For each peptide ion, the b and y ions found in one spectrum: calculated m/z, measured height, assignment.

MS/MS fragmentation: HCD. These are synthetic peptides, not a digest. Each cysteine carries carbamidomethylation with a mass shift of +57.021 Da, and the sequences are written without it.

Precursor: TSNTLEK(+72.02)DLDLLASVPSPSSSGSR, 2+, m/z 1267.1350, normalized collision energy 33
1687.8497[61] y17;
1572.8228[67] y16;
1459.7388[79] y15;
1344.7118[91] y14;
1231.6277[136] y13;
1189.5582[40] b10;
1118.5437[285] y12;
1074.5314[32] b9;
1047.5065[289] y11;
961.4473[53] b8;
960.4745[164] y10;
861.4061[999] y9;
764.3533[42] y8;
677.3213[93] y7;
646.3043[27] b6;
517.2617[35] b5;
404.1776[51] b4;
303.1299[40] b3;
175.1190[64] y1

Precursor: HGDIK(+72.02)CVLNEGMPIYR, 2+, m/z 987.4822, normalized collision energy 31
1295.6049[100] b11;
1191.6190[322] y10;
1092.5507[238] y9;
979.4666[581] y8;
882.4138[71] b7;
865.4236[171] y7;
736.3810[22] y6;
713.8263[65] b12^2;
548.3191[340] y4;
423.1987[509] b4;
338.1823[366] y2;
310.1146[325] b3;
195.0876[999] b2;
175.1190[739] y1

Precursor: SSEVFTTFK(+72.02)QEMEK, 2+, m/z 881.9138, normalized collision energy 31
1588.7563[6] y12;
1459.7137[56] y11;
1360.6454[483] y10;
1227.5892[4] b10;
1213.5769[616] y9;
1112.5293[357] y8;
1099.5306[5] b9;
1011.4816[281] y7;
864.4131[334] y6;
838.3978[4] y13^2;
664.2971[224] y5;
651.2985[55] b6;
550.2689[127] b9^2;
536.2385[167] y4;
506.2444[61] y7^2;
407.1959[153] y3;
403.1823[338] b4;
304.1139[999] b3;
276.1554[104] y2;
175.0713[254] b2;
147.1128[210] y1

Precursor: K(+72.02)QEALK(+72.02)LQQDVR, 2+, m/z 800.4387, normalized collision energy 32
1399.7540[98] y11;
1271.6954[655] y10;
1211.6631[7] b9;
1142.6528[447] y9;
1083.6045[2] b8;
1071.6157[458] y8;
958.5316[774] y7;
955.5459[28] b7;
842.4618[87] b6;
758.4155[764] y6;
713.3828[2] b11^2;
700.3806[40] y11^2;
645.3315[520] y5;
642.3457[201] b5;
542.3058[3] b8^2;
529.2617[307] b4;
517.2729[229] y4;
478.2766[7] b7^2;
458.2245[490] b3;
389.2143[132] y3;
329.1819[999] b2;
274.1874[686] y2;
175.1190[320] y1

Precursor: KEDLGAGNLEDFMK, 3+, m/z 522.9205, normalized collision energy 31
953.4397[33] y8;
898.4629[104] b9;
896.4182[22] y7;
785.3788[355] b8;
782.3753[184] y6;
671.3359[170] b7;
669.2913[552] y5;
655.3083[51] y12^2;
614.3144[200] b6;
543.2773[393] b5;
541.2527[144] y10^2;
540.2487[538] y4;
477.2235[51] y8^2;
449.7351[42] b9^2;
425.2217[141] y3;
391.6913[46] y6^2;
373.1718[71] b3;
336.1716[8] b7^2;
307.6609[14] b6^2;
278.1533[203] y2;
270.6280[8] y4^2;
258.1448[55] b2;
243.6316[7] b4^2;
213.1145[26] y3^2;
147.1128[999] y1

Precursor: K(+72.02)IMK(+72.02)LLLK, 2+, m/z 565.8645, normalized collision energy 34
930.6057[290] y7;
871.5322[24] b6;
817.5215[999] y6;
758.4481[77] b5;
686.4811[206] y5;
645.3640[84] b4;
486.3650[150] y4;
445.2479[486] b3;
373.2809[170] y3;
323.1856[21] b4^2;
314.2074[269] b2;
260.1969[161] y2;
147.1128[296] y1

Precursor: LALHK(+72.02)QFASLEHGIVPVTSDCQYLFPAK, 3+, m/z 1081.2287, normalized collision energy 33
1716.9431[94] b15;
1310.7103[188] b11;
1068.5836[90] b9;
981.5516[107] b8;
910.5145[103] b7;
858.9752[301] b15^2;
809.4410[282] b14^2;
763.4461[103] b6;
752.8990[999] b13^2;
738.4185[60] y6;
724.3882[363] b12^2;
635.3875[169] b5;
462.2711[153] y4;
435.2714[87] b4;
315.2027[516] y3;
218.1499[113] y2;
185.1284[85] b2;
147.1128[112] y1

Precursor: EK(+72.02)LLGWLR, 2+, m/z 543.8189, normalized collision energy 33
957.5880[46] y7;
799.4349[63] b6;
757.4719[972] y6;
644.3879[815] y5;
613.3555[47] b5;
531.3038[999] y4;
474.2823[92] y3;
443.2500[82] b3;
330.1660[262] b2;
288.2030[150] y2;
175.1190[529] y1

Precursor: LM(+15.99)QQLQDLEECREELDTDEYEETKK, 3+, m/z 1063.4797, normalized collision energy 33
517.2439[741] b4;
376.2554[602] y3;
261.1267[999] b2;
147.1128[773] y1

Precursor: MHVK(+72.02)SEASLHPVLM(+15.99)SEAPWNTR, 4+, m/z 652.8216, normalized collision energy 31
1388.6991[4] b12;
1319.6412[5] y11;
1220.5729[13] y10;
1192.5779[73] b10;
1055.5190[46] b9;
968.4688[23] b17^2;
960.4534[74] y8;
942.4349[62] b8;
932.9503[69] b16^2;
877.4382[3] y15^2;
873.4213[45] y7;
868.4290[119] b15^2;
855.4029[52] b7;
826.4129[12] y21^3;
824.9129[147] b14^2;
784.3658[58] b6;
778.3733[8] b20^3;
777.3801[18] y13^2;
751.3952[252] b13^2;
744.3787[313] y6;
740.3589[10] b19^3;
694.8532[121] b12^2;
678.3325[3] b18^3;
673.3416[999] y5;
660.3243[28] y11^2;
655.3232[74] b5;
645.3190[9] b11^2;
622.3026[50] b16^3;
596.7926[87] b10^2;
579.2884[32] b15^3;
576.2889[274] y4;
568.2912[159] b4;
528.2631[50] b9^2;
501.2659[8] b13^3;
471.7211[6] b8^2;
428.2051[30] b7^2;
398.1975[20] b10^3;
390.2096[179] y3;
372.6930[47] y6^2;
368.1751[216] b3;
337.1745[743] y5^2;
269.1067[396] b2;
195.6084[14] y3^2;
175.1190[297] y1

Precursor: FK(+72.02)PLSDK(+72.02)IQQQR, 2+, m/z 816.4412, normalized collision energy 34
1284.6907[999] y10;
1187.6378[86] y9;
1074.5538[297] y8;
987.5218[64] y7;
872.4948[151] y6;
742.9070[12] y11^2;
672.3787[72] y5;
642.8489[155] y10^2;
559.2947[84] y4;
445.2445[13] b3;
431.2361[53] y3;
348.1918[177] b2;
303.1775[34] y2;
175.1190[98] y1

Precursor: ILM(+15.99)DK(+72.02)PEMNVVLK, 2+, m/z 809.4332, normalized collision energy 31
1504.7750[19] y12;
1391.6909[58] y11;
1244.6555[122] y10;
1160.5326[4] b9;
1129.6285[190] y9;
1046.4896[30] b8;
929.5125[999] y8;
752.8911[85] y12^2;
703.4171[20] y6;
696.3491[75] y11^2;
689.3538[67] b5;
572.3766[58] y5;
489.2378[141] b4;
465.2599[21] y8^2;
458.3337[24] y4;
458.2282[59] b7^2;
374.2108[115] b3;
359.2653[83] y3;
260.1969[153] y2;
227.1754[205] b2;
147.1128[323] y1